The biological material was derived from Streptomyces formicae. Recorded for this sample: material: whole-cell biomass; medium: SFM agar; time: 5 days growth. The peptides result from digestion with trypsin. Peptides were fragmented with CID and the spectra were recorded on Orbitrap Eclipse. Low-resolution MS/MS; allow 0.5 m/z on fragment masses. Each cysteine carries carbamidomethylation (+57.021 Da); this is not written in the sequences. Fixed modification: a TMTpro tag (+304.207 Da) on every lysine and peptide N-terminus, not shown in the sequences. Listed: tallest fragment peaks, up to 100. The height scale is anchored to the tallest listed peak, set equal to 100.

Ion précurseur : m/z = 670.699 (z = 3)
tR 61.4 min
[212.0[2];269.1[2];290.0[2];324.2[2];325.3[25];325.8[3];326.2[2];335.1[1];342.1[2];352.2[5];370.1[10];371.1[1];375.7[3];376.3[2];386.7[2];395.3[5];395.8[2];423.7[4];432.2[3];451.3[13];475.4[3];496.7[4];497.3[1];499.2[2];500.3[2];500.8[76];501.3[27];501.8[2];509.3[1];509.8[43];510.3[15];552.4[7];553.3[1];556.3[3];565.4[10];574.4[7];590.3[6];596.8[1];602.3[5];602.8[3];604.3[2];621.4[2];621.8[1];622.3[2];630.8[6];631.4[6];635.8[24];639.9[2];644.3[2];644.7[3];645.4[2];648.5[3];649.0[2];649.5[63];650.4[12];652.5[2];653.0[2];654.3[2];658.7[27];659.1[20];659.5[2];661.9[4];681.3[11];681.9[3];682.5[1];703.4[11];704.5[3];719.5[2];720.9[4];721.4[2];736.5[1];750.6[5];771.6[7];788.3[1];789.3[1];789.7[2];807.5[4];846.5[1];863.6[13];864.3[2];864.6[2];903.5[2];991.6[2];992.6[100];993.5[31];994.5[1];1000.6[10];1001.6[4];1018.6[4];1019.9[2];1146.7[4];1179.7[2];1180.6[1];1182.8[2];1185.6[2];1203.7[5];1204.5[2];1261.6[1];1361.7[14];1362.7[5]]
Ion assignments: 451.3 y1 | 552.4 y2 | 649.5 y3 | 325.3 y3 2+ | 750.6 y4 | 375.7 y4 2+ | 807.5 y5 | 1018.6 y8 | 509.8 y8 2+ | 376.3 b1 | 475.4 b2 | 590.3 b3 | 703.4 b4 | 863.6 b5 | 992.6 b6 | 1146.7 b8 | 1203.7 b9 | 602.3 b9 2+ | 1361.7 b11 | 681.3 b11 2+ | 1000.6 y8-H2O | 500.8 y8-H2O 2+ | 645.4 y10-H2O 2+ | 720.9 b12-H2O 2+ | 553.3 y2 M+1 | 650.4 y3 M+1 | 704.5 b4 M+1 | 993.5 b6 M+1 | 1204.5 b9 M+1 | 1362.7 b11 M+1
Peptide matches: {"AVDLCEPGGGTPTK": "99%"}
Molecular formula: C74[13C]14H146N18[15N]4O28S | Matched intensity: 63% | From protein: Putative penicillin acylase (KY5_1558c, A0A291Q500) | Species: Streptomyces formicae | Precursor neutral mass: 2009.075 Da | Termini: one end was not made by the enzyme | Order taken from the database: P7-G8